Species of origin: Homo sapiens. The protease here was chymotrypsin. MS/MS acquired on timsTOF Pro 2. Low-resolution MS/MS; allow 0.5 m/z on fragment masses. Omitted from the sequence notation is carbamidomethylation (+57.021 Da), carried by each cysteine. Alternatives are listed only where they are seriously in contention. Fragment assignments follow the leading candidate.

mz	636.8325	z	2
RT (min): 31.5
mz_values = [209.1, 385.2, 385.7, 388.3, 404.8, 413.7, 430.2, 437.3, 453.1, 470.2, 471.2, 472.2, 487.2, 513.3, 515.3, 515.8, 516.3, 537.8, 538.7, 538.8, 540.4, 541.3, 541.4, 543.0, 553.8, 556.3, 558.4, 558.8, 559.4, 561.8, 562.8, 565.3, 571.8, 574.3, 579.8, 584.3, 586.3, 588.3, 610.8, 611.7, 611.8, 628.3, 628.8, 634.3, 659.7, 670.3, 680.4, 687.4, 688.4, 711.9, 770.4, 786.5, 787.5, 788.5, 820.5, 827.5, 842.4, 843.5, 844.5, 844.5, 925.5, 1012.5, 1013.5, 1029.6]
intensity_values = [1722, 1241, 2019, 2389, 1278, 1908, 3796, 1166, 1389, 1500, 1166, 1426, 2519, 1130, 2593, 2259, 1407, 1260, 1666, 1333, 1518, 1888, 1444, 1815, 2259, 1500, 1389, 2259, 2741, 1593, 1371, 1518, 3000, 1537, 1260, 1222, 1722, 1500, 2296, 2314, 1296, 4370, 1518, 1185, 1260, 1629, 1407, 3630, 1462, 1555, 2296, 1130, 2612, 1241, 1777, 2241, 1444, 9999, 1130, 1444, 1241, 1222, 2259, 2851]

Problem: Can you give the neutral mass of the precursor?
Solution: 1271.650 Da, obtained as 2 × (m/z − 1.00728).

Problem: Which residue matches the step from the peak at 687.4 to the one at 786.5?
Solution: Observed difference: 99.1. Matching residue: valine (V). Residue mass: 99.1.

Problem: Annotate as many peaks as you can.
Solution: 843.5 [y8] | 430.2 [b3] | 687.4 [y6] | 1029.6 [y9] | 515.3 [y9^2+] | 487.2 [b4] | 388.3 [y3] | 1013.5 [b9] | 541.3 [y5-NH3] | 586.3 [b5] | 470.2 [b4-NH3] | 688.4 [y6 13C] | 558.4 [y5] | 1012.5 [y9-NH3] | 786.5 [y7] | 844.5 [y8 13C]

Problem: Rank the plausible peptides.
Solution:
* DQWGVELGKQL (prob. 99%)

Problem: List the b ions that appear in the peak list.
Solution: b3, b4, b5 and b9.

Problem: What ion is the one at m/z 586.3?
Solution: The peak at m/z 586.3 is assigned to b5, which represents the first 5 residues (DQWGV), charge 1+.

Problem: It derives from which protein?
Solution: Glucose-6-phosphate isomerase (GPI, P06744), residues 511 to 521.

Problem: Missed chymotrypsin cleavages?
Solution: It contains 2, located after W3 and L7.